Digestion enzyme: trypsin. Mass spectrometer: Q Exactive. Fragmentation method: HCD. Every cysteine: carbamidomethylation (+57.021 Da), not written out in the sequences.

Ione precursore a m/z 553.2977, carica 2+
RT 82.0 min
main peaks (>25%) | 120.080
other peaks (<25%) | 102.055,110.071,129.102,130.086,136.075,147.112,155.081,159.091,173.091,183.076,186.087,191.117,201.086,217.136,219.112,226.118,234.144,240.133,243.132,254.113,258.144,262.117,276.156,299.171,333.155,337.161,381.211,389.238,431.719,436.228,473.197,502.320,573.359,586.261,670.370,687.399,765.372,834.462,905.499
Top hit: EAAFNALLEK
Certainty: very high
Close rivals: n/a
Modified residues: none
Theoretical neutral mass: 1104.5815 Da
Bonds covered: 8 of 9
Observed mass: 1104.581 Da
Residues whose order the peaks leave open: E1-A2
Peaks accounted for: imm F 120.080, a2 173.091, y6 687.399, y1 147.112, int AF-CO 191.117, y1-H2O 129.102, y2-H2O 258.144, y3 389.238, b2-H2O 183.076, int NAL 299.171, b2 201.086, y5 573.359, y2 276.156, y1-NH3 130.086, y4 502.320, b6-H2O 586.261, int FN 262.117, int AFN 333.155, y7 834.462, y6-NH3 670.370, y8 905.499, a1 102.055, int NA 186.087, b3-H2O 254.113, int AF 219.112, int LE 243.132